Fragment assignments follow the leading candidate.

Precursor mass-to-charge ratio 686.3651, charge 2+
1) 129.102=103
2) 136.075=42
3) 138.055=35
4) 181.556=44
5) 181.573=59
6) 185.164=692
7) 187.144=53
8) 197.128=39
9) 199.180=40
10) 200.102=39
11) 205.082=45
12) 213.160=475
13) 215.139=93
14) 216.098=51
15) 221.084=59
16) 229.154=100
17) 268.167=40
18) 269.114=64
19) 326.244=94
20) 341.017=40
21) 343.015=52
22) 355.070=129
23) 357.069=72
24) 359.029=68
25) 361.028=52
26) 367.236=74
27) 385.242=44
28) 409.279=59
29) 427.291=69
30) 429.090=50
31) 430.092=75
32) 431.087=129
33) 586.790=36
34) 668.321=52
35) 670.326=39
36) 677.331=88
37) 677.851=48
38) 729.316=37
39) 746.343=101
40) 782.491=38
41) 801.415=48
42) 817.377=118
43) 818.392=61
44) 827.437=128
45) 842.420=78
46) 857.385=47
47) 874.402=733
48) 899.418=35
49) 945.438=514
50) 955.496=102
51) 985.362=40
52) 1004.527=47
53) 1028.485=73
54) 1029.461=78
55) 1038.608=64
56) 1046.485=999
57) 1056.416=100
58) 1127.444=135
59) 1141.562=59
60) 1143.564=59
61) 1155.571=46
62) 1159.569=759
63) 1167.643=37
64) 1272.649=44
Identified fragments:
1046.485	y10
1159.569	y11
874.402	y8
185.164	a2
945.438	y9
213.160	b2
817.377	y7
746.343	y6
326.244	b3
215.139	internal IT
1029.461	y10-NH3
427.291	b4
1038.608	b10
1141.562	y11-H2O
409.279	b4-H2O
187.144	internal IT-CO
677.851	precursor-NH3(2+)
205.082	y2
1272.649	y12
200.102	internal AGA
197.128	internal IT-H2O
782.491	b8
1167.643	b11
729.316	y6-NH3
ID: VIITAGARQQEGE, probability 0.99
Modified residues: none
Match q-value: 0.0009
Source protein: L-lactate dehydrogenase A chain (LDHA, P00338)
Residues: 92-104
Taxon: Homo sapiens
Neutral mass: 1370.716 Da
Cleavage: one end was not made by the enzyme
Order taken from the database: G12-E13

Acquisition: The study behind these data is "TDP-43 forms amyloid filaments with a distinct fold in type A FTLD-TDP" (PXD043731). The sample comes from Homo sapiens. Proteins were subjected to digestion with chymotrypsin. Spectra were recorded on Orbitrap Eclipse using HCD fragmentation.